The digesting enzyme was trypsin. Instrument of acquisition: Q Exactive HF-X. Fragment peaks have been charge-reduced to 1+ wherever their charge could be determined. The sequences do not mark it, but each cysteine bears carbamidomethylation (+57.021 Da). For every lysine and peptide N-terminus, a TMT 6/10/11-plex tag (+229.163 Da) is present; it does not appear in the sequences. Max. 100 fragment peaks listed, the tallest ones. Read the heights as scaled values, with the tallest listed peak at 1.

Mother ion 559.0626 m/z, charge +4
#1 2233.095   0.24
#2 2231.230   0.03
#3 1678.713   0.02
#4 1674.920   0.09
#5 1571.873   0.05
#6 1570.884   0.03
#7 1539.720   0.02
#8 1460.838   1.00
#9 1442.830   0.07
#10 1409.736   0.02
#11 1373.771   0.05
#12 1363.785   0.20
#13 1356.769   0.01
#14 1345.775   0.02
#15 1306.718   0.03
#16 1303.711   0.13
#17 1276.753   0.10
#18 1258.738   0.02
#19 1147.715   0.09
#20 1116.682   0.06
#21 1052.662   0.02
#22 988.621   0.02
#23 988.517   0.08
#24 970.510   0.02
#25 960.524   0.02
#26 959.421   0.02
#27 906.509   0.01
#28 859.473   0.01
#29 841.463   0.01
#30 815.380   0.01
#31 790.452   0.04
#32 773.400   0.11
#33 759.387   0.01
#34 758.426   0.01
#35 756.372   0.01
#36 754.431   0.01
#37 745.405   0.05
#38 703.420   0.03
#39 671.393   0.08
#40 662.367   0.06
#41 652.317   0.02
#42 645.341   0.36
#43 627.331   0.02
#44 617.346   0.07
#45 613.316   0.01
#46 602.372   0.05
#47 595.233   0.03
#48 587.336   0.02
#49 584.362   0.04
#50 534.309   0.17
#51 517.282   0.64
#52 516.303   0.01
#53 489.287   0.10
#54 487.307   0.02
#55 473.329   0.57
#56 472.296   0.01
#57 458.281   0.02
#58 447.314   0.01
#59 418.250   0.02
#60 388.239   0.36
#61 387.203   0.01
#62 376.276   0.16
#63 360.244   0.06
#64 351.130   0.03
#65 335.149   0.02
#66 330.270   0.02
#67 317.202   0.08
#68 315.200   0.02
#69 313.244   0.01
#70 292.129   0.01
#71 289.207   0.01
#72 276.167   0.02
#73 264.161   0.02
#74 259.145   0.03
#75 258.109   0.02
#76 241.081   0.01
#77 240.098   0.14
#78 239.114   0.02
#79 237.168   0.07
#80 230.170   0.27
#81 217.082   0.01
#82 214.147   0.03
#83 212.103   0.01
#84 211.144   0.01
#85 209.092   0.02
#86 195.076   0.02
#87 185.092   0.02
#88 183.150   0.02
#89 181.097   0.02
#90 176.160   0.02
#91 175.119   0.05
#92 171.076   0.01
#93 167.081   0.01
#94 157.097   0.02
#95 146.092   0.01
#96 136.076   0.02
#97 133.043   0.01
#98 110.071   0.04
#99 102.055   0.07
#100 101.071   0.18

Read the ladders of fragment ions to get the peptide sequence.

Precursor (4+) at m/z 559.0626: neutral mass 2232.221 Da.

y series from the C-terminal end, starting value H2O + H+ (19.018):
y1 376.276: +357.258 = K(+229.16)
y2 473.329: +97.053 = P
y3 602.372: +129.043 = E
y4 703.420: +101.048 = T
y5 790.452: +87.032 = S
y6 1147.715: +357.263 = K(+229.16)
y7 1276.753: +129.038 = E
y8 1363.785: +87.032 = S
y9 1460.838: +97.053 = P
What is left from the last y ion to MH+: 772.39 = an open gap

The b ions, taken from the N-terminus, build up from a proton (1.007):
b1 317.202: +316.195 = S with the terminal +229.16
b2 388.239: +71.037 = A
b3 517.282: +129.043 = E
b4 645.341: +128.059 = Q
b5 773.400: +128.059 = Q

The sequence assigned to this spectrum is SAEQQPSEKSTEPK, and its computed mass is 2232.221 Da.

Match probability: 99%
Fragment matches:
101.071	immonium Q
102.055	immonium E
157.097	PS-CO internal
167.081	PS-H2O internal
185.092	PS internal
217.082	SE internal
230.170	intact tag
237.168	y2^2
240.098	EQ-H2O internal
258.109	EQ internal
289.207	a1
317.202	b1
360.244	a2
376.276	y1
388.239	b2
473.329	y2
487.307	EK internal
489.287	a3
517.282	b3
584.362	y3-H2O
602.372	y3
617.346	a4
627.331	b4-H2O
645.341	b4
671.393	PSEK internal
703.420	y4
745.405	a5
756.372	b5-NH3
758.426	PSEKS internal
773.400	b5
790.452	y5
859.473	PSEKST internal
1147.715	y6
1258.738	y7-H2O
1276.753	y7
1345.775	y8-H2O
1363.785	y8
1442.830	y9-H2O
1460.838	y9
1570.884	y10-H2O
1571.873	y10-NH3